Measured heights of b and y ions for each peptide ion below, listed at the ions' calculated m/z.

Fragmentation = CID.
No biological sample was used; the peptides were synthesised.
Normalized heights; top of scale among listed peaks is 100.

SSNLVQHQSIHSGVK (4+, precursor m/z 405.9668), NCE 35
147.113 <5> <y1>
152.105 <1> <y3++>
175.071 <9> <b2>
176.436 <1> <y5+++>
195.621 <1> <y4++>
214.131 <1> <y6+++>
243.141 <1> <y7+++>
246.181 <1> <y2>
264.150 <1> <y5++>
289.114 <1> <b3>
303.203 <1> <y3>
320.692 <1> <y6++>
331.514 <2> <y9+++>
364.208 <1> <y7++>
374.200 <6> <y10+++>
383.696 <1> <b7++>
390.235 <4> <y4>
402.198 <1> <b4>
407.223 <1> <y11+++>
411.211 <1> <b11+++>
428.238 <1> <y8++>
440.221 <1> <b12+++>
444.918 <23> <y12+++>
459.229 <1> <b13+++>
482.932 <100> <y13+++>
492.251 <2> <b14+++>
496.767 <9> <y9++>
501.267 <1> <b5>
511.943 <24> <y14+++>
527.294 <2> <y5>
560.797 <7> <y10++>
610.331 <13> <y11++>
616.313 <1> <b11++>
629.325 <1> <b6>
640.378 <1> <y6>
659.829 <1> <b12++>
666.873 <3> <y12++>
688.339 <1> <b13++>
723.894 <1> <y13++>
727.410 <1> <y7>
766.384 <1> <b7>
767.410 <1> <y14++>
855.468 <1> <y8>
981.475 <1> <b9>
992.527 <1> <y9>

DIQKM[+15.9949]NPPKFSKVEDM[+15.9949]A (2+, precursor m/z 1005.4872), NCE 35
352.117 <1> <y3>
357.177 <2> <b3>
481.160 <1> <y4>
485.272 <3> <b4>
580.228 <4> <y5>
584.289 <1> <y10++>
608.313 <1> <b10++>
632.307 <4> <b5>
708.323 <7> <y6>
715.877 <5> <b12++>
746.350 <15> <b6>
763.355 <5> <y13++>
765.411 <10> <b13++>
795.355 <12> <y7>
827.402 <12> <y14++>
829.932 <32> <b14++>
843.403 <6> <b7>
887.446 <100> <b15++>
891.432 <5> <y15++>
940.456 <3> <b8>
942.424 <45> <y8>
947.974 <37> <y16++>
960.963 <36> <b16++>
1068.551 <5> <b9>
1070.519 <2> <y9>
1167.571 <6> <y10>
1215.619 <4> <b10>
1264.624 <39> <y11>
1302.651 <2> <b11>
1378.667 <9> <y12>
1430.746 <4> <b12>
1525.703 <5> <y13>
1529.814 <5> <b13>
1653.797 <1> <y14>
1658.857 <2> <b14>
1773.884 <1> <b15>

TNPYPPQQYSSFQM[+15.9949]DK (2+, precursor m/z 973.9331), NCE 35
313.151 <1> <b3>
409.175 <1> <y3>
476.214 <9> <b4>
511.218 <1> <y8++>
537.234 <1> <y4>
573.267 <1> <b5>
639.277 <1> <y10++>
684.302 <1> <y5>
687.803 <1> <y11++>
736.330 <43> <y12++>
771.334 <2> <y6>
798.378 <1> <b7>
817.861 <1> <y13++>
858.366 <4> <y7>
866.388 <100> <y14++>
923.409 <2> <y15++>
926.437 <2> <b8>
1021.430 <3> <y8>
1089.500 <2> <b9>
1149.488 <1> <y9>
1176.532 <1> <b10>
1263.564 <1> <b11>
1277.547 <1> <y10>
1374.599 <5> <y11>
1410.632 <1> <b12>
1471.652 <63> <y12>
1538.691 <1> <b13>
1634.716 <1> <y13>
1685.726 <1> <b14>
1731.768 <1> <y14>
1800.753 <1> <b15>

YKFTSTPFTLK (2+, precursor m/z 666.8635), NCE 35
260.197 <1> <y2>
292.166 <38> <b2>
303.186 <1> <y5++>
314.160 <1> <b5++>
353.710 <1> <y6++>
361.245 <2> <y3>
364.684 <1> <b6++>
397.226 <1> <y7++>
413.211 <1> <b7++>
439.234 <25> <b3>
447.750 <1> <y8++>
508.313 <1> <y4>
521.284 <1> <y9++>
537.269 <1> <b9++>
540.282 <9> <b4>
585.332 <13> <y10++>
593.811 <1> <b10++>
605.366 <20> <y5>
627.314 <6> <b5>
706.413 <14> <y6>
728.361 <8> <b6>
793.445 <28> <y7>
825.414 <1> <b7>
894.493 <61> <y8>
972.483 <2> <b8>
1041.562 <100> <y9>
1073.530 <3> <b9>
1169.656 <1> <y10>
1186.614 <6> <b10>

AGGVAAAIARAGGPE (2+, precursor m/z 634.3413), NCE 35
186.087 <1> <b3>
245.113 <39> <y2>
285.156 <8> <b4>
302.135 <34> <y3>
329.169 <1> <y7++>
356.193 <11> <b5>
359.156 <13> <y4>
421.230 <1> <y9++>
427.230 <22> <b6>
430.193 <38> <y5>
455.267 <2> <b11++>
483.778 <2> <b12++>
498.267 <33> <b7>
512.288 <7> <b13++>
560.815 <8> <b14++>
570.312 <5> <y13++>
586.294 <75> <y6>
611.351 <49> <b8>
657.331 <100> <y7>
682.388 <46> <b9>
770.416 <61> <y8>
838.489 <67> <b10>
841.453 <53> <y9>
909.526 <37> <b11>
912.490 <27> <y10>
966.548 <68> <b12>
983.527 <28> <y11>
1023.569 <50> <b13>
1082.595 <1> <y12>
1120.622 <2> <b14>
1139.617 <1> <y13>
1196.638 <1> <y14>

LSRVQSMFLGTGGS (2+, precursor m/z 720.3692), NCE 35
220.093 <1> <y3>
321.140 <6> <y4>
357.224 <5> <b3>
378.162 <22> <y5>
456.293 <11> <b4>
475.250 <2> <b8++>
491.246 <30> <y6>
531.792 <3> <b9++>
560.303 <5> <b10++>
584.352 <40> <b5>
610.826 <23> <b11++>
620.311 <12> <y12++>
638.314 <42> <y7>
639.337 <27> <b12++>
667.848 <73> <b13++>
671.383 <13> <b6>
769.355 <10> <y8>
802.424 <57> <b7>
856.387 <22> <y9>
949.492 <60> <b8>
984.445 <9> <y10>
1062.576 <100> <b9>
1083.514 <4> <y11>
1119.598 <20> <b10>
1220.646 <15> <b11>
1239.615 <1> <y12>
1277.667 <2> <b12>
1326.647 <1> <y13>
1334.688 <1> <b13>

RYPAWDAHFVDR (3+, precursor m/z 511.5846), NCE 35
175.119 <17> <y1>
195.111 <1> <y3++>
209.116 <15> <b3++>
244.634 <1> <b4++>
268.645 <1> <y4++>
290.146 <3> <y2>
320.172 <4> <b2>
337.174 <34> <y5++>
337.674 <15> <b5++>
372.693 <64> <y6++>
389.214 <28> <y3>
395.188 <5> <b6++>
417.224 <1> <b3>
430.206 <8> <y7++>
430.706 <8> <b7++>
488.262 <18> <b4>
499.236 <42> <b8++>
523.246 <3> <y8++>
536.283 <100> <y4>
558.765 <4> <y9++>
572.770 <19> <b9++>
607.291 <7> <y10++>
622.304 <5> <b10++>
673.342 <23> <y5>
674.341 <15> <b5>
679.817 <42> <b11++>
688.823 <11> <y11++>
744.379 <7> <y6>
789.368 <80> <b6>
859.406 <6> <y7>
860.405 <40> <b7>
997.464 <1> <b8>
1045.485 <1> <y8>
1116.522 <1> <y9>
1144.532 <1> <b9>
1213.575 <1> <y10>
1358.628 <1> <b11>
1376.638 <1> <y11>

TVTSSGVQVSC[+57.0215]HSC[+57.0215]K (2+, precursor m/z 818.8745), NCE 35
302.171 <11> <b3>
307.143 <4> <y2>
394.175 <7> <y3>
503.216 <3> <y8++>
531.234 <12> <y4>
533.257 <6> <b6>
552.750 <3> <y9++>
581.261 <15> <y10++>
622.290 <7> <b12++>
624.777 <14> <y11++>
632.325 <19> <b7>
668.293 <38> <y12++>
691.265 <22> <y5>
718.816 <84> <y13++>
745.822 <4> <b14++>
760.384 <24> <b8>
778.297 <100> <y6>
859.452 <15> <b9>
877.365 <53> <y7>
946.484 <3> <b10>
1005.424 <66> <y8>
1104.492 <11> <y9>
1106.515 <3> <b11>
1161.514 <21> <y10>
1243.574 <18> <b12>
1248.546 <14> <y11>
1330.606 <10> <b13>
1335.578 <18> <y12>
1436.626 <12> <y13>
1490.636 <12> <b14>